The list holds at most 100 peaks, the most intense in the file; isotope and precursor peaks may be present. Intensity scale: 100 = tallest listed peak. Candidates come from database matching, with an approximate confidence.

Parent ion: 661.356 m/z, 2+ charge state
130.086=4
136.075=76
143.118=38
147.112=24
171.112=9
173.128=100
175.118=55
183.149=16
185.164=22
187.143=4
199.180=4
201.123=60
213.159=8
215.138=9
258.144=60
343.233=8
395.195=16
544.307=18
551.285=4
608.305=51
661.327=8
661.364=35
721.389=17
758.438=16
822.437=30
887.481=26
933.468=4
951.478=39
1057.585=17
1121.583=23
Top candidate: SLGIETLGGVM[+15.9949]TK (0.99)
PTMs: oxidation on M11 | Chemical formula: C56H100N14O20S | Calculated mass: 1320.6959 Da | Share of listed intensity explained: 71% | Bonds covered: 9 of 12 | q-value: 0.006 | Precursor neutral mass: 1320.697 Da | Specificity: one end was not made by the enzyme
Labelled peaks: y1-NH3 = 130.086 | internal LG-CO = 143.118 | y1 = 147.112 | internal LG = 171.112 | a2 = 173.128 | internal TL-CO = 187.143 | b2 = 201.123 | internal TL = 215.138 | b3 = 258.144 | y3 = 395.195 | y6-CH4SO = 544.307 | y5 = 551.285 | y6 = 608.305 | y7 = 721.389 | y8-CH4SO = 758.438 | y8 = 822.437 | y9-CH4SO = 887.481 | y9-H2O = 933.468 | y9 = 951.478 | y11-CH4SO = 1057.585 | y11 = 1121.583

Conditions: Cleavage enzyme: trypsin. MS used: Q Exactive HF.